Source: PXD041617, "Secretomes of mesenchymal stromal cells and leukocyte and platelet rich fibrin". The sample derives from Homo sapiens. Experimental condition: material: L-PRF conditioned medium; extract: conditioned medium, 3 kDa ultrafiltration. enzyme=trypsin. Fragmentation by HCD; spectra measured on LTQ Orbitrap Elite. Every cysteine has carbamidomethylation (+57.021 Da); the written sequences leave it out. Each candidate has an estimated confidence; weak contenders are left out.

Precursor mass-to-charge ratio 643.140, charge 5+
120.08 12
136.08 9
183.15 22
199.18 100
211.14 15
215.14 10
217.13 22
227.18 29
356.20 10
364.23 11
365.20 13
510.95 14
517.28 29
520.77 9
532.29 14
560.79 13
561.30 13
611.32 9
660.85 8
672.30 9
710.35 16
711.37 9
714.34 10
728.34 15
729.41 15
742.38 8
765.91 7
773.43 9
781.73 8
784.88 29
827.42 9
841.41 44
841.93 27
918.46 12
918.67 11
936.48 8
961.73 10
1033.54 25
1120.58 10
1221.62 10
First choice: ILHSGSDMVQAERSGIPIVTSPYQIHFTK (90%)
Mods: none; Chemical formula: C143H227N39O43S; Calculated monoisotopic mass: 3210.6496 Da; Intensity explained: 72%; Bond coverage: 12 of 28; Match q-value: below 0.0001
Identified fragments: immonium F at 120.08, immonium Y at 136.08, int IP-CO at 183.15, a2 at 199.18, int IP at 211.14, b4-H2O^2 at 217.13, b2 at 227.18, b3 at 364.23, y13^3 at 510.95, y8^2 at 517.28, y4 at 532.29, y9^2 at 560.79, y9^2+i at 561.30, y10^2 at 611.32, y11^2 at 660.85, b7 at 710.35, y13^2 at 765.91, y6 at 773.43, b15^2 at 784.88, b16^2 at 841.41, y7 at 936.48, y8 at 1033.54, y9 at 1120.58, y10 at 1221.62